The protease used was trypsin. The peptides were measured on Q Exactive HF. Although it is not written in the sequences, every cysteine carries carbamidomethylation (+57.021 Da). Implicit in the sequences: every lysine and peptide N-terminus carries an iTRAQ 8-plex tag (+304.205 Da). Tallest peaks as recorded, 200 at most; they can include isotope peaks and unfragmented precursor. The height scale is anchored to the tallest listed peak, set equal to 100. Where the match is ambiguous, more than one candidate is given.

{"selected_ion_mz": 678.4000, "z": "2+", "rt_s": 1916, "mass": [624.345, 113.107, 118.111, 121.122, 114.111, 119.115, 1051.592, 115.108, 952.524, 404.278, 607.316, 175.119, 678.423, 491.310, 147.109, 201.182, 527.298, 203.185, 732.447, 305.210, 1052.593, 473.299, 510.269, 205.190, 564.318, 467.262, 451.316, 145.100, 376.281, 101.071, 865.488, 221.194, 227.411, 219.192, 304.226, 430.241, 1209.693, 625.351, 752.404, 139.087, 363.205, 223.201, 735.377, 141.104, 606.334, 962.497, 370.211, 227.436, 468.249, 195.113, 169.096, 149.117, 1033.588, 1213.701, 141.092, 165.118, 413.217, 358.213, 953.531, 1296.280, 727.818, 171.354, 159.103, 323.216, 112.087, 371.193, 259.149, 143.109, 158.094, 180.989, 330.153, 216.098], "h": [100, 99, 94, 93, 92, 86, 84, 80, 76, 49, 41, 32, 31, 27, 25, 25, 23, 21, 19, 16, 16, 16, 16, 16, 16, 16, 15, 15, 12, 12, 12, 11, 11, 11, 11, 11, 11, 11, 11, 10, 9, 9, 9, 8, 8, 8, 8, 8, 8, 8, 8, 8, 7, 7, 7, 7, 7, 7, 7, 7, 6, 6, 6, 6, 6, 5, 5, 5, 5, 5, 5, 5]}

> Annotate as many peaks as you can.
175.119 [y1 +R] | 430.241 [y4 +PAS] | 527.298 [y5 +P] | 624.345 [y6 +P] | 752.404 [y7 +Q] | 865.488 [y8 +L] | 952.524 [y9 +S] | 404.278 [b1 +V] | 491.310 [b2 +S] | 732.447 [b4 +LQ] | 158.094 [y1-NH3] | 413.217 [y4-NH3] | 510.269 [y5-NH3] | 606.334 [y6-H2O] | 607.316 [y6-NH3] | 735.377 [y7-NH3] | 468.249 [y9-NH3 2+] | 473.299 [b2-H2O] | 376.281 [a1] | 141.104 [internal PA-CO] | 169.096 [internal PA] | 195.113 [internal PP] | 363.205 [internal PPPA] | 101.071 [Imm-Q] | 112.087 [Imm-R-NH3] | 305.210 [tag ion] | 113.107 [reporter ion] | 114.111 [reporter ion] | 115.108 [reporter ion] | 118.111 [reporter ion] | 119.115 [reporter ion] | 121.122 [reporter ion] | 625.351 [y6 isotope] | 953.531 [y9 isotope]

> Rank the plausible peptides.
VSLQPPPASR (99%)

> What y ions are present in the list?
y1, y4, y5, y6, y7, y8 and y9.

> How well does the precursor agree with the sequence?
The calculated m/z comes out at 678.4011, for an error of -1.6 ppm.

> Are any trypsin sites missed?
Zero.

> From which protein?
valine--tRNA ligase (A0A8C2S206), residues 40 to 49; it is shared, with other genes numbering 3.